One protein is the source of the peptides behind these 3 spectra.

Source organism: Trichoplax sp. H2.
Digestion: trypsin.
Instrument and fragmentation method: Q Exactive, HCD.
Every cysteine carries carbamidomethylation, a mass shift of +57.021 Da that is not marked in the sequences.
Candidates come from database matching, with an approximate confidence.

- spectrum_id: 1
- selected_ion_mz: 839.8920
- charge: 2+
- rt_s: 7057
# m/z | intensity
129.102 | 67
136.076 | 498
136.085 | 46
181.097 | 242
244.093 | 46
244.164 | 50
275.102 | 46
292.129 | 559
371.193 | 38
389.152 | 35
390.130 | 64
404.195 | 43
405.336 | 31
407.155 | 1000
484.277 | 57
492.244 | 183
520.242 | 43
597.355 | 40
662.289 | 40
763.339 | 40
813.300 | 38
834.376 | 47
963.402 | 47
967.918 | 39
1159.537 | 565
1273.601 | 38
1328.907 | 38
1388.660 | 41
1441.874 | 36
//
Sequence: YQDIPVEATGSNCPK (confidence 0.99)
Matched peaks: 244.164 = y2 | 404.195 = y3 | 662.289 = y6 | 763.339 = y7 | 834.376 = y8 | 1159.537 = y11 | 292.129 = b2 | 407.155 = b3 | 520.242 = b4 | 129.102 = y1-H2O | 275.102 = b2-NH3 | 390.130 = b3-NH3 | 492.244 = a4 | 244.093 = internal-QD | 136.076 = Y immonium

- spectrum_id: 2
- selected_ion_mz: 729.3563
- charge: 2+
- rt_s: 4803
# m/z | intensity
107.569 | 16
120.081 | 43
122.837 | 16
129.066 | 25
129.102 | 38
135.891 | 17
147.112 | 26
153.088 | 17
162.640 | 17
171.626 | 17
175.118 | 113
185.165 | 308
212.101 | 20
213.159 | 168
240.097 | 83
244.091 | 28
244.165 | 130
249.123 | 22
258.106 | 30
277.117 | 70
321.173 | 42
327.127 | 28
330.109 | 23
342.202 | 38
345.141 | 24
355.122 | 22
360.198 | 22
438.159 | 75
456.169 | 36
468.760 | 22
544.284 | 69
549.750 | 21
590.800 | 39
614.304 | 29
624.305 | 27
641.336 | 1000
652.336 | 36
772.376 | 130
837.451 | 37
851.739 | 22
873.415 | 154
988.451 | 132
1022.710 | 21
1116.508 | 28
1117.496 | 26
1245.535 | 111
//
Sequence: IVEQDTMPPSGQR (confidence 0.99)
Matched peaks: 175.118 = y1 | 360.198 = y3 | 544.284 = y5 | 641.336 = y6 | 321.173 = y6++ | 772.376 = y7 | 873.415 = y8 | 988.451 = y9 | 1116.508 = y10 | 213.159 = b2 | 342.202 = b3 | 624.305 = y6-NH3 | 549.750 = y10-H2O++ | 185.165 = a2 | 240.097 = internal-EQ-H2O | 244.091 = internal-QD | 258.106 = internal-EQ | 327.127 = internal-QDT-H2O | 345.141 = internal-QDT

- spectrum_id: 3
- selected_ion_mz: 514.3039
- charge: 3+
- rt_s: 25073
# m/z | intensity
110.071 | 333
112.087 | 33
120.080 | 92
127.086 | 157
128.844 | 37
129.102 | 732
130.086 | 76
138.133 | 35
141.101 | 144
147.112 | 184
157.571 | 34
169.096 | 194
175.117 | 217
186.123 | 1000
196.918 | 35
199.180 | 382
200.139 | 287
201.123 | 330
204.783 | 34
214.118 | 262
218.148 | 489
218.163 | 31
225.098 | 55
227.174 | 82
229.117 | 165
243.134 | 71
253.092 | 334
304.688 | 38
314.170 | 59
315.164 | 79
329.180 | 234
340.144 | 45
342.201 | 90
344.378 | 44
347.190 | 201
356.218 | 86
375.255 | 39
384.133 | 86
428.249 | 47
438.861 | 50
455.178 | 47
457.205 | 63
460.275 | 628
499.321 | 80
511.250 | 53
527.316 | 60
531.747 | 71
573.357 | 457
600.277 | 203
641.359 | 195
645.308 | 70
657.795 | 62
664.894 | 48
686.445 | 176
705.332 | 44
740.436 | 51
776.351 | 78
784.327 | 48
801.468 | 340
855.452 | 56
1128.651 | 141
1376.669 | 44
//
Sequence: NVAKDLVDLLLEAK (confidence 0.99)
Matched peaks: 147.112 = y1 | 218.148 = y2 | 347.190 = y3 | 460.275 = y4 | 573.357 = y5 | 686.445 = y6 | 801.468 = y7 | 1128.651 = y10 | 214.118 = b2 | 641.359 = b6 | 855.452 = b8 | 129.102 = y1-H2O | 130.086 = y1-NH3 | 200.139 = y2-H2O | 201.123 = y2-NH3 | 329.180 = y3-H2O | 511.250 = b5-NH3 | 186.123 = a2 | 199.180 = internal-LL-CO | 227.174 = internal-LL | 229.117 = internal-DL | 243.134 = internal-LE | 314.170 = internal-LEA | 315.164 = internal-AKD | 342.201 = internal-DLL | 356.218 = internal-LLE | 428.249 = internal-AKDL

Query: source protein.
RNA helicase (TRIADDRAFT_33552, B3SCV4, Trichoplax adhaerens).

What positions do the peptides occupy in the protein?
YQDIPVEATGSNCPK (89-103), IVEQDTMPPSGQR (286-298), NVAKDLVDLLLEAK (473-486).

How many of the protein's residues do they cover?
Coverage = 42/524 residues = 8%.